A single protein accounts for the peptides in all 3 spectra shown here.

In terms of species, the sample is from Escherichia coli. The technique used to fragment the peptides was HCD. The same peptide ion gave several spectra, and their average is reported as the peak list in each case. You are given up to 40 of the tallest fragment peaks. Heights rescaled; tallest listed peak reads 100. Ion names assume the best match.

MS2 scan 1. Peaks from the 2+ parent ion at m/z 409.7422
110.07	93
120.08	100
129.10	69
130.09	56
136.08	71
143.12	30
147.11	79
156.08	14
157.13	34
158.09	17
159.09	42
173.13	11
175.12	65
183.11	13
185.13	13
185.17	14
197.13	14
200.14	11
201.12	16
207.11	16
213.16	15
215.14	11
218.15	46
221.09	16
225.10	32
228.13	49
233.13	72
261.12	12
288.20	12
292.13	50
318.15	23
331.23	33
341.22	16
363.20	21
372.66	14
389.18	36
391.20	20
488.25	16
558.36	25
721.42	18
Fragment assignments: y1 (147.11), y2 (218.15), y3 (331.23), y6 (558.36), y7 (721.42), b2 (261.12), b3 (318.15), b4 (389.18), b5 (488.25), y1-H2O (129.10), y1-NH3 (130.09), y2-H2O (200.14), y2-NH3 (201.12), a2 (233.13), int. GAV (228.13), int. YGA (292.13), int. GAVL (341.22), int. YGAV (391.20), Y immonium (136.08)
Peptide matches: {"PYGAVLAK": "confident"}

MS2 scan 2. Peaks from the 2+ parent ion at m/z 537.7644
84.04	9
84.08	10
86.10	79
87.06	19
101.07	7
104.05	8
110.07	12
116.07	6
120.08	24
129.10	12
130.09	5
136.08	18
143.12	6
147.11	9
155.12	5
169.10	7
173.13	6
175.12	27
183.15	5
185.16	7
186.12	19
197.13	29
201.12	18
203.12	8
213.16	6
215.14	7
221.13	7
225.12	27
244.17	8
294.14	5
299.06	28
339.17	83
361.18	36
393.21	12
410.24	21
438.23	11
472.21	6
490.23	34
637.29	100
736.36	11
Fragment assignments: y1 (175.12), y3 (361.18), y4 (490.23), y5 (637.29), y6 (736.36), b2 (225.12), b3 (339.17), b4 (438.23), y4-H2O (472.21), a1 (84.04), a2 (197.13), a4 (410.24), L/I immonium (86.10), N immonium (87.06), F immonium (120.08)
Peptide matches: {"Q[Gln->pyro-Glu]LNVFEGER": "confident"}

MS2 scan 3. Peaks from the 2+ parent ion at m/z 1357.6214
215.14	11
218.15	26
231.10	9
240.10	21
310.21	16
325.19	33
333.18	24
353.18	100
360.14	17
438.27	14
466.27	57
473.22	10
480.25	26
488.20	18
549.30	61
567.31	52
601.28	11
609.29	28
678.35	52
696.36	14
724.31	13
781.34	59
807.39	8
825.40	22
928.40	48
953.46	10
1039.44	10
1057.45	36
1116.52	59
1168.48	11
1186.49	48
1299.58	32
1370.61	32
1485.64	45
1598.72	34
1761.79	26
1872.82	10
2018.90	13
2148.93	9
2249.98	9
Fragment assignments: y2 (218.15), y3 (333.18), y4 (480.25), y5 (609.29), y6 (724.31), y7 (781.34), y8 (928.40), y9 (1057.45), y10 (1186.49), y11 (1299.58), y12 (1370.61), y13 (1485.64), y14 (1598.72), y15 (1761.79), y17 (2018.90), b2 (240.10), b3 (353.18), b4 (466.27), b5 (567.31), b6 (696.36), b7 (825.40), b8 (953.46), b9 (1116.52), y9-H2O (1039.44), y10-H2O (1168.48), y16-NH3 (1872.82), b5-H2O (549.30), b6-H2O (678.35), b7-H2O (807.39), a3 (325.19), a4 (438.27), int. LT (215.14), int. TE (231.10), int. TEE (360.14), int. LTEE (473.22), int. TEEQ (488.20)
Peptide matches: {"Q[Gln->pyro-Glu]QILTEEQYLDALEEFGDEFDAK": "confident"}

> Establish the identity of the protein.
DNA-directed RNA polymerase subunit beta' (rpoC, P0A8T7).

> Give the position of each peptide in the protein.
QQILTEEQYLDALEEFGDEFDAK (157-179), PYGAVLAK (998-1005), QLNVFEGER (1195-1203).

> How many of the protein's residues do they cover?
40 of 1407 amino acid residues (3%).